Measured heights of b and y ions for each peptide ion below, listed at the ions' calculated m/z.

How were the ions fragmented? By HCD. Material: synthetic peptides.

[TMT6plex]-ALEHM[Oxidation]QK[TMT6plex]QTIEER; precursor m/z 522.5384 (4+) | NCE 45
175.119 45 y1
301.207 41 b1
304.162 18 y2
340.700 29 b4++
414.291 44 b2
433.204 7 y3
438.253 1 b7+++
543.334 100 b3
546.288 8 y4
566.830 6 y7++
630.859 10 y8++
647.336 9 y5
680.393 10 b4
775.394 7 y6

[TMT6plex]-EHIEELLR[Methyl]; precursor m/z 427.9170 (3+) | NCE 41
189.135 34 y1
248.639 9 b2++
302.219 8 y2
305.182 1 b3++
359.213 100 b1
369.703 2 b4++
415.303 11 y3
496.272 62 b2
544.345 12 y4
609.356 1 b3
673.388 17 y5
738.398 1 b4
786.472 2 y6

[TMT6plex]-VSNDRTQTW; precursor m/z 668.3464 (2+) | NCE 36
205.097 36 y1
306.145 31 y2
329.239 45 b1
401.224 27 b5++
416.271 20 b2
451.748 11 b6++
515.778 20 b7++
530.314 26 b3
566.301 31 b8++
645.341 81 b4
691.352 85 y5
806.379 6 y6
920.422 20 y7
1007.454 100 y8

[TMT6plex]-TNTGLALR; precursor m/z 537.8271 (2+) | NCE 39
175.119 100 y1
288.203 6 y2
331.218 10 b1
359.240 7 y3
372.722 4 y7++
445.261 7 b2
472.324 4 y4
546.308 10 b3
603.330 50 b4
630.393 9 y6
716.414 60 b5
744.436 19 y7
787.451 72 b6
900.535 17 b7

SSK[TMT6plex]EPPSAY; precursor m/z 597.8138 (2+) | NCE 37
182.081 30 y1
253.118 12 y2
379.716 10 b5++
428.242 11 b6++
437.203 17 y4
471.758 9 b7++
507.277 16 b8++
532.329 36 b3
534.256 48 y5
661.372 100 b4
758.425 14 b5
942.509 7 b7

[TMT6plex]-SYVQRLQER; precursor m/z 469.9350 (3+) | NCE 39
175.119 73 y1
273.156 2 y4++
304.162 12 y2
317.202 26 b1
351.206 4 y5++
432.220 20 y3
432.250 21 b5++
464.770 6 y7++
480.266 100 b2
488.793 7 b6++
545.304 42 y4
546.301 20 y8++
552.822 22 b7++
579.334 45 b3
617.343 29 b8++
707.393 8 b4

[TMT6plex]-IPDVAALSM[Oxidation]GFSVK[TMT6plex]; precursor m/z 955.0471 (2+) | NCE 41
343.254 100 b1
376.276 56 y1
440.307 2 b2
475.344 20 y2
555.334 46 b3
562.376 21 y3
654.402 9 b4
709.445 6 y4
725.440 13 b5
766.466 14 y5
796.477 14 b6
909.561 5 b7
996.593 2 b8
1000.534 1 y7